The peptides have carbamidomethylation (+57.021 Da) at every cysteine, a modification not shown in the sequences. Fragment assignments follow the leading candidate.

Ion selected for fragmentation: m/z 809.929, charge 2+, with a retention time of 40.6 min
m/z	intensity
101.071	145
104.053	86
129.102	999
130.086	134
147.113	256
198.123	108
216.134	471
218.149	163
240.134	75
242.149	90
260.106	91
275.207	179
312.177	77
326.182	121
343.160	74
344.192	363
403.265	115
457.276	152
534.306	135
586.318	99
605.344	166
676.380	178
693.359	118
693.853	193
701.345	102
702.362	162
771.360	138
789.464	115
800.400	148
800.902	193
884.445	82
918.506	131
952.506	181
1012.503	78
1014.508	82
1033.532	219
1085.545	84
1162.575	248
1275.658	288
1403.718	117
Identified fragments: y1-H2O+ 129.102, b2+ 216.134, b3+ 344.192, y11+ 1275.658, y1+ 147.113, y10+ 1162.575, y9+ 1033.532, y12-NH3++ 693.853, y2+ 275.207, y6+ 676.380, y5+ 605.344, y12++ 702.362, b4+ 457.276, immonium Q 101.071, y4+ 534.306, y1-NH3+ 130.086, y8+ 918.506, b3-H2O+ 326.182, y12-H2O++ 693.359, y12+ 1403.718, y3+ 403.265, y7+ 789.464, b2-H2O+ 198.123, b6+ 701.345, b5+ 586.318, internal MQ 260.106, internal QL 242.149, immonium M 104.053, b10+ 1085.545, b9+ 1014.508
Call: SKQLEDELAAMQKK
Confidence: very high, 99%
Modifications: none
Calculated mass: 1617.8396 Da
Matched intensity: 83%
Protein: Tropomyosin alpha-3 chain (TPM3, P06753)
Residues: 37-50
Taxon: Homo sapiens
Stretches of unproven order: S1-K2

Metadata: Sample from Homo sapiens. Sample conditions: method: strong cation exchange fractionation; extract: strong cation exchange peptide fraction; fraction: SCX fraction 5. Cleaved with trypsin. Peptide fragmentation: HCD.